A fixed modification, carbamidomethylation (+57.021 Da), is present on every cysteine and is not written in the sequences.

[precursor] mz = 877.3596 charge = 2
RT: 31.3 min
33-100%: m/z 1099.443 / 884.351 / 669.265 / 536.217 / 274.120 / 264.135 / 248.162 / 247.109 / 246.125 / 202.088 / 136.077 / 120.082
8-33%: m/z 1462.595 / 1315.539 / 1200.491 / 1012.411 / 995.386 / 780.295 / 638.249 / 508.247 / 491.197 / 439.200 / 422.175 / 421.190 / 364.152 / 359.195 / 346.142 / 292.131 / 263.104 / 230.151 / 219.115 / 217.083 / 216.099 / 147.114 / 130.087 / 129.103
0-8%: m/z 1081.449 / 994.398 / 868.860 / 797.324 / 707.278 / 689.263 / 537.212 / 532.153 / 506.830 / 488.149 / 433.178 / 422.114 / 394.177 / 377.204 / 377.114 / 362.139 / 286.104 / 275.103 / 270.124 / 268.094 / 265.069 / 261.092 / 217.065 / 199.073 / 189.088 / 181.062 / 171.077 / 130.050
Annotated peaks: y1 +K = 147.114; y2 +T = 248.162; y3 +E = 377.204; y4 +M = 508.247; y6 +Q[+0.9840]C = 797.324; y7 +S = 884.351; y8 +Q = 1012.411; y9 +S = 1099.443; y10 +T = 1200.491; y12 +FD = 1462.595; b2 +QY = 292.131; b3 +F = 439.200; y1-18 = 129.103; y1-17 = 130.087; y2-18 = 230.151; y3-18 = 359.195; y6-17 = 780.295; y8-18 = 994.398; y8-17 = 995.386; b2-18 = 274.120; b2-17 = 275.103; b3-18 = 421.190; b3-17 = 422.175; b4-18 = 536.217; b5-17 = 638.249; a2 = 264.135; internal TS-18 = 171.077; internal TS = 189.088; internal DT-18 = 199.073; internal SQ = 216.099; internal DT = 217.083; internal ME = 261.092; internal FD = 263.104; internal FDT-18 = 346.142; internal MET = 362.139; internal FDT = 364.152; internal SQ[+0.9840]C = 377.114; imm(F) = 120.082; imm(Y) = 136.077
Candidates: {"QYFDTSQSQ[+0.9840]CMETK": "confident, 99%"}
Modified residues: deamidation on Q9; Precursor mass error: +4.3 ppm; Bonds covered: 11 of 13; Source protein: Zinc transporter ZIP12 (SLC39A12, Q504Y0); Precursor neutral mass: 1752.705 Da; Order not shown by the fragments: Q1-Y2, Q9-C10

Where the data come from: Sample source (organism): Homo sapiens. Protein cleavage by trypsin. MS/MS fragmentation: HCD.